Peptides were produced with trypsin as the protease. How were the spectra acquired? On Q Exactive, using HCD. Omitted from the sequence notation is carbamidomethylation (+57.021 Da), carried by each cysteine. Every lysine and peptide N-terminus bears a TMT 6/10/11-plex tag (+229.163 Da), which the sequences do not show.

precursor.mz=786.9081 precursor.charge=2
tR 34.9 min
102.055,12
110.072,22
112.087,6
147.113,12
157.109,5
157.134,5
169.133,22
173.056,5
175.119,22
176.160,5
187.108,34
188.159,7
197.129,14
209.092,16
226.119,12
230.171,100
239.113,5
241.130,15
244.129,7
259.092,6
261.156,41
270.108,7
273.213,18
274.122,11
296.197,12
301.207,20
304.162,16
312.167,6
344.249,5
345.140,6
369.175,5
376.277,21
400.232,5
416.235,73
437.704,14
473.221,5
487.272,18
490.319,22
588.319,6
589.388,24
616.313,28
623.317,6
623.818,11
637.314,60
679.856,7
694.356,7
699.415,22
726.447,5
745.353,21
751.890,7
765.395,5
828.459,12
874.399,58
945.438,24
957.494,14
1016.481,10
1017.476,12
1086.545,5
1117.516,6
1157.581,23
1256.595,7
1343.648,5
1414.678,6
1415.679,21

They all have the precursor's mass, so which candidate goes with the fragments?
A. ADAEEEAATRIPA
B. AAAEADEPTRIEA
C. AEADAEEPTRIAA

A, sequence ADAEEEAATRIPA. Matches among the b and y ions: 16 for A, 1 for B and 4 for C.

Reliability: high
Assignments: 102.055 immonium E; 112.087 immonium R-17; 187.108 y2; 226.119 AAT-18 internal; 230.171 tag ion; 244.129 AAT internal; 259.092 EE internal; 273.213 a1; 301.207 b1; 400.232 AATR internal; 416.235 b2; 487.272 b3; 588.319 a4; 616.313 b4; 637.314 b10^2; 699.415 y7; 745.353 b5; 828.459 y8; 874.399 b6; 945.438 b7; 957.494 y9; 1016.481 b8; 1017.476 b8 13C; 1086.545 y10; 1117.516 b9; 1157.581 y11; 1256.595 b10-17